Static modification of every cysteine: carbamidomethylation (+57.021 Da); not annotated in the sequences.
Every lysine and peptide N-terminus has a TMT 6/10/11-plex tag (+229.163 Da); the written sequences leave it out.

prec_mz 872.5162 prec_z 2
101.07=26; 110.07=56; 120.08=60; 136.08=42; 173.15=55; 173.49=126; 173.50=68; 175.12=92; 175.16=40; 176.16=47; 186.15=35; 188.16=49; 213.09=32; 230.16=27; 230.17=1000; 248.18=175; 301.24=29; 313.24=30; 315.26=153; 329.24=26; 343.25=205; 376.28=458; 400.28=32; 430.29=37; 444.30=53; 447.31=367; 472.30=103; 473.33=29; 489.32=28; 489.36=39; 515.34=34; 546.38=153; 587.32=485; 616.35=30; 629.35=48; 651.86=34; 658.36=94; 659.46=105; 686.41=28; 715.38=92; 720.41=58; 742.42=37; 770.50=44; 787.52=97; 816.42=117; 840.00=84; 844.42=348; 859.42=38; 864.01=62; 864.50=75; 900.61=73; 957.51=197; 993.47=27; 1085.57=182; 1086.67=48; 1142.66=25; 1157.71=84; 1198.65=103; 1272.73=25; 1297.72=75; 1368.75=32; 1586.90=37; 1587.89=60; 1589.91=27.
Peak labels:
mz,ion
376.28,y(1) +K
447.31,y(2) +A
546.38,y(3) +V
659.46,y(4) +L
787.52,y(5) +Q
900.61,y(6) +I
1086.67,y(8) +GE
1157.71,y(9) +A
1272.73,y(10) +D
343.25,b(1) +L
472.30,b(2) +E
587.32,b(3) +D
658.36,b(4) +A
715.38,b(5) +G
844.42,b(6) +E
957.51,b(7) +I
1085.57,b(8) +Q
1198.65,b(9) +L
1297.72,b(10) +V
1368.75,b(11) +A
430.29,y(2)-NH3
770.50,y(5)-NH3
315.26,a(1)
444.30,a(2)
816.42,a(6)
101.07,Imm-Q
230.17,cleaved tag
Top hit: LEDAGEIQLVAK (confidence 99%)
Modified residues: only the fixed ones; Monoisotopic mass: 1743.0184 Da; Cleavages seen: 11 of 11; Order not fixed by the main ion series: none

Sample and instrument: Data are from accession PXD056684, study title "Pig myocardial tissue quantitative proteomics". Sample: Sus scrofa domesticus. The sample: strain: Large White; material: myocardial tissue. The digestion used trypsin. Run on Orbitrap Fusion, fragmented with HCD.